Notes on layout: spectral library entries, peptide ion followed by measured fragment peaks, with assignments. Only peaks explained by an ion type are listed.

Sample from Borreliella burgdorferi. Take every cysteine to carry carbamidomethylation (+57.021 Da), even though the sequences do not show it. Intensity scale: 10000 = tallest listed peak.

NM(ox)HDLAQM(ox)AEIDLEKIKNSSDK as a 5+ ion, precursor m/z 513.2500
BEGIN PEAKS
129.102 = 5690 = y1-H2O
130.086 = 1570 = y1-NH3
147.113 = 2180 = y1
262.086 = 2304 = b2
358.163 = 1577 = internal-EID
399.145 = 1564 = b3
400.129 = 2830 = internal-M(ox)HD
405.167 = 1422 = b7-NH3++
413.680 = 2301 = b7++
450.174 = 5977 = b4-CH4SO
460.265 = 2006 = y8++
487.198 = 1822 = b8++
497.146 = 4574 = b4-NH3
524.787 = 1491 = y9++
550.248 = 2600 = y5
579.629 = 1438 = y15+++
581.329 = 4333 = y10++
627.256 = 4942 = b5
638.842 = 10000 = y11++
678.343 = 3258 = y6
695.384 = 9670 = y12++
698.294 = 4928 = b6
750.900 = 2026 = y13-H2O++
759.905 = 4278 = y13++
791.427 = 3238 = y7
795.424 = 3316 = y14++
795.924 = 3551 = y14++ isotope
826.354 = 2288 = b7
919.522 = 2275 = y8
END PEAKS
Estimated confidence: 99%

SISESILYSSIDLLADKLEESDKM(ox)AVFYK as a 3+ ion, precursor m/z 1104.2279
BEGIN PEAKS
129.102 = 1464 = y1-H2O
173.128 = 10000 = a2
201.123 = 5273 = b2
217.082 = 3127 = internal-SE
270.145 = 2561 = b3-H2O
286.103 = 4021 = internal-SES-H2O
288.155 = 2013 = b3
304.114 = 3005 = internal-SES
310.176 = 1307 = y2
399.188 = 4387 = b4-H2O
417.198 = 2078 = b4
457.244 = 3655 = y3
486.220 = 3799 = b5-H2O
504.230 = 1697 = b5
556.312 = 1293 = y4
599.304 = 2183 = b6-H2O
617.316 = 1187 = b6
627.352 = 1216 = y5
774.390 = 1315 = y6
902.482 = 1906 = y7
1008.516 = 1504 = y17++
1066.034 = 1970 = y18++
1166.091 = 2297 = y20++
1169.581 = 1274 = y10-CH4SO
1177.608 = 2100 = y21-CH4SO++
1178.113 = 3298 = y21-CH4SO++ isotope
1209.610 = 4067 = y21++
1210.109 = 8105 = y21++ isotope
1233.576 = 1581 = y10
1259.142 = 3757 = y22-CH4SO++
1291.139 = 8774 = y22++
1315.680 = 5010 = y23-CH4SO++
1347.680 = 7612 = y23++
1362.622 = 2126 = y11
1404.221 = 1864 = y24++
1415.736 = 1519 = y25-CH4SO++
1447.741 = 1924 = y25++
1475.707 = 1521 = y12
1476.703 = 1649 = y12 isotope
1603.797 = 1748 = y13
1718.821 = 1594 = y14
1789.868 = 2482 = y15
END PEAKS
Estimated confidence: 99%

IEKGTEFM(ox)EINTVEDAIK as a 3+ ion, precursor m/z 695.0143
BEGIN PEAKS
120.081 = 3596 = imm. F
129.102 = 10000 = y1-H2O
130.086 = 2046 = y1-NH3
147.113 = 3865 = y1
159.076 = 728 = internal-GT
173.129 = 864 = internal-TV-CO
201.124 = 997 = internal-TV
215.139 = 2391 = a2
228.134 = 1127 = internal-IN
229.118 = 842 = internal-VE
240.135 = 1183 = internal-EK-H2O
243.134 = 1704 = b2
258.145 = 1367 = internal-EK
260.197 = 867 = y2
277.086 = 884 = internal-M(ox)E
331.235 = 1027 = y3
378.167 = 883 = internal-TEF
446.262 = 984 = y4
575.305 = 2859 = y5
658.342 = 818 = b6
674.373 = 1647 = y6
775.422 = 2155 = y7
805.410 = 1664 = b7
871.452 = 1432 = y8-H2O
872.444 = 2057 = y8-NH3
889.464 = 7231 = y8
952.448 = 1149 = b8
1017.485 = 717 = b9-CH4SO
1018.496 = 787 = b9-CH4SO isotope
1081.487 = 2061 = b9
1131.582 = 1660 = y10
END PEAKS
Estimated confidence: 99%

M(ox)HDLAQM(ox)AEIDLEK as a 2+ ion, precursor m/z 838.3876
BEGIN PEAKS
110.072 = 2683 = imm. H
129.102 = 6942 = y1-H2O
130.087 = 3317 = y1-NH3
147.113 = 5812 = y1
201.124 = 1878 = internal-DL-CO
221.104 = 10000 = b2-CH4SO
229.119 = 1860 = internal-DL
253.094 = 1702 = internal-HD
257.107 = 1781 = a2
258.145 = 4039 = y2-H2O
276.156 = 3243 = y2
285.102 = 7984 = b2
336.131 = 4767 = b3-CH4SO
382.118 = 1559 = b3-H2O
389.240 = 4440 = y3
400.129 = 9215 = b3
430.176 = 1750 = b7++
449.215 = 1809 = b4-CH4SO
485.218 = 2335 = a4
504.267 = 5429 = y4
513.213 = 4123 = b4
520.252 = 2111 = b5-CH4SO
584.251 = 3955 = b5
617.351 = 3893 = y5
648.312 = 1668 = b6-CH4SO
712.309 = 2626 = b6
746.394 = 2241 = y6
795.345 = 1431 = b7-CH4SO
806.389 = 2287 = precursor-CH4SO++
817.429 = 3649 = y7
859.343 = 1320 = b7
866.384 = 1482 = b8-CH4SO
900.467 = 3024 = y8-CH4SO
964.462 = 1857 = y8
995.424 = 2584 = b9-CH4SO
1028.523 = 2111 = y9-CH4SO
1059.421 = 1863 = b9
1092.525 = 2230 = y9
1099.557 = 5707 = y10-CH4SO
1163.558 = 2848 = y10
1212.641 = 2535 = y11-CH4SO
1223.535 = 2593 = b11-CH4SO
1276.643 = 1723 = y11
1287.533 = 1431 = b11
1327.672 = 4050 = y12-CH4SO
1391.670 = 2356 = y12
END PEAKS
Estimated confidence: 99%